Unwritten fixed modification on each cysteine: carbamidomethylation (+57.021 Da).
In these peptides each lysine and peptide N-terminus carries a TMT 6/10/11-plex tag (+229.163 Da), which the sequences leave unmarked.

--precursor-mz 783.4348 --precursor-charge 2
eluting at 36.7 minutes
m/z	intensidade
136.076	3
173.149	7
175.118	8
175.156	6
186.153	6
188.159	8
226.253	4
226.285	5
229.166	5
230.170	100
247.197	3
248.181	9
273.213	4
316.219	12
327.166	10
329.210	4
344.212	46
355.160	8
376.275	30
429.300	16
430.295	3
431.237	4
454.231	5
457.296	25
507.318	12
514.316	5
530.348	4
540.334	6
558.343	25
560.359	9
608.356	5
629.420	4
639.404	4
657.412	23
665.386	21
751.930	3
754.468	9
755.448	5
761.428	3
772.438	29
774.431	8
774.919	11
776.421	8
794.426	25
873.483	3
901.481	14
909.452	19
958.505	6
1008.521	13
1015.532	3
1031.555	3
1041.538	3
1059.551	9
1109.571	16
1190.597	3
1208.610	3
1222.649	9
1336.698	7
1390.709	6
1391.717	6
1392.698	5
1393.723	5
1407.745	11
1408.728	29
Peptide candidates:
1) NLTVDEGTMK (prob. 0.99)
Calculated mass: 1564.8536 Da
Mass error: +0.9 ppm
Bonds covered: 9 of 9
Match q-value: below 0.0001
Taxon: Homo sapiens
Explained peaks: cleaved tag (230.170); a1 (316.219); b1 (344.212); y1 (376.275); a2 (429.300); b2 (457.296); y2 (507.318); a3 (530.348); b3-18 (540.334); b3 (558.343); a4 (629.420); b4-18 (639.404); b4 (657.412); y4 (665.386); b5 (772.438); prec-18^2+ (774.431); prec-17^2+ (774.919); y5-18 (776.421); y5 (794.426); a6 (873.483); b6 (901.481); y6 (909.452); b7 (958.505); y7 (1008.521); a8 (1031.555); b8-18 (1041.538); b8 (1059.551); y8 (1109.571); b9 (1190.597); y9 (1222.649)

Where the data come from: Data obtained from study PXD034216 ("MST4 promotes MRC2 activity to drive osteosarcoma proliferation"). Species: Homo sapiens. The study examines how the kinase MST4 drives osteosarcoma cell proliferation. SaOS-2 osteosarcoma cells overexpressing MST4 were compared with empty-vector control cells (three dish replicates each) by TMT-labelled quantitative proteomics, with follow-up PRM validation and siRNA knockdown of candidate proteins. Recorded for this sample: strain: SaOS-2; material: osteosarcoma cells; tmt mix: MST4 overexpression and empty vector control, three replicates each. The protease used was trypsin. Instrument: Orbitrap Fusion, HCD.